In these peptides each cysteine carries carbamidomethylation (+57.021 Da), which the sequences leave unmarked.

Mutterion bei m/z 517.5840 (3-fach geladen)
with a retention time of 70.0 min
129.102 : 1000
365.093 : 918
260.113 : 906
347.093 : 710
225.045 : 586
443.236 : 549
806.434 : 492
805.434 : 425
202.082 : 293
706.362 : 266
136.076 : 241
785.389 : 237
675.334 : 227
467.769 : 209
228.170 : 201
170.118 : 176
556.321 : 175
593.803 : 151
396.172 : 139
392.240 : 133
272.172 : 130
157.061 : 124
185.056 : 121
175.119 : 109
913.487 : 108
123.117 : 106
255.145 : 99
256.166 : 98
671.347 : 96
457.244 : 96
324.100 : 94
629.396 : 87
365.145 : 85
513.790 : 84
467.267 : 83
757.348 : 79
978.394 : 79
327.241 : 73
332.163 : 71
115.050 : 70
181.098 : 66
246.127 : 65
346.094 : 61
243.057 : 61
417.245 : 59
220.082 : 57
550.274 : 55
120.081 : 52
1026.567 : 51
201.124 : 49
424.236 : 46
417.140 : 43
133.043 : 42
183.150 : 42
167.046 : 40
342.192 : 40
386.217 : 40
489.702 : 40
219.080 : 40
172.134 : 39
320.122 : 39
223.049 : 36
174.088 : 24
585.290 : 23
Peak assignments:
175.119 y1+
272.172 y2+
386.217 y3+
443.236 y4+
556.321 y5+
671.347 y6+
785.389 y7+
913.487 y8+
457.244 y8++
1026.567 y9+
513.790 y9++
593.803 y10++
675.334 y11++
202.082 b2+
365.145 b3+
255.145 y2-NH3+
585.290 y10-NH3++
185.056 b2-NH3+
978.394 b8-NH3+
489.702 b8-NH3++
174.088 a2+
133.043 imm C(cam)
136.076 imm Y
First choice: SNYCLKNDLGNPR
Conf.: 99%
Competing matches: none
PTMs: only the fixed ones
Chemical formula: C64H103N21O22S
Calculated monoisotopic mass: 1549.7307 Da
Precursor mass error: -0.4 ppm
Matched intensity: 28%
Measured neutral mass: 1549.730 Da
Order taken from the database: S1-N2
Likely also present: VKVGVNGFGR (2+, m/z 516.80): b2+ 228.170, b3+ 327.241, y5+ 550.274, y7+ 706.362, y8+ 805.434

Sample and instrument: Biological source: Homo sapiens. Fragmented using HCD.